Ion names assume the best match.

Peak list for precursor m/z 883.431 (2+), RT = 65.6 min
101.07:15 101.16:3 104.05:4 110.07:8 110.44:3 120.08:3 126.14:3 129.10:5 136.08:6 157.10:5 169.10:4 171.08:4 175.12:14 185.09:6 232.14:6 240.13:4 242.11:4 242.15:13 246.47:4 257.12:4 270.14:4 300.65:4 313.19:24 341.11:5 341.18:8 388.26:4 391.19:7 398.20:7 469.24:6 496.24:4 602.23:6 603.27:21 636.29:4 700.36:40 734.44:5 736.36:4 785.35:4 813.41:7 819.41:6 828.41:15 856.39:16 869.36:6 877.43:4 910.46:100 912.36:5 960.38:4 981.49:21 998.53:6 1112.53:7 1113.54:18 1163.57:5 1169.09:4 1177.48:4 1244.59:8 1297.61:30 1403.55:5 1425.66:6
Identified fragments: 175.12 [y1 +R] | 391.19 [y3 +SE] | 603.27 [y5 +PD] | 813.41 [y7 +PL] | 910.46 [y8 +P] | 981.49 [y9 +A] | 1112.53 [y10 +M] | 1297.61 [y12 +GQ] | 1425.66 [y13 +Q] | 185.09 [b2 +AP(ox)] | 242.11 [b3 +G] | 341.18 [b4 +V] | 469.24 [b5 +Q] | 785.35 [b8 +GQM] | 856.39 [b9 +A] | 1163.57 [b12 +PPL] | 157.10 [a2] | 313.19 [a4] | 169.10 [int. AP] | 171.08 [int. P(ox)G] | 270.14 [int. P(ox)GV] | 398.20 [int. P(ox)GVQ] | 101.07 [Q immonium] | 104.05 [M immonium]
Sequence: AP(ox)GVQGQMAPPLPDSER, secure
Elemental formula: C74H120N22O26S; Monoisotopic mass: 1764.8465 Da; Intensity explained: 59%; Bonds covered: 11 of 16; Source protein: Solute carrier family 38 member 10 (SLC38A10, Q9HBR0); Position in protein: 531-547; Organism: Homo sapiens; Residues the ladder does not order: A1-P2, G6-Q7, P11-L12, P13-D14, S15-E16

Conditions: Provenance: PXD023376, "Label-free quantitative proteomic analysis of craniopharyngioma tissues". The origin of the sample is Homo sapiens. Sample conditions: material: tumor tissue; clinical group: adamantinomatous craniopharyngioma. Proteins were subjected to digestion with trypsin. The spectra come from Q Exactive Plus, and fragmentation was by HCD.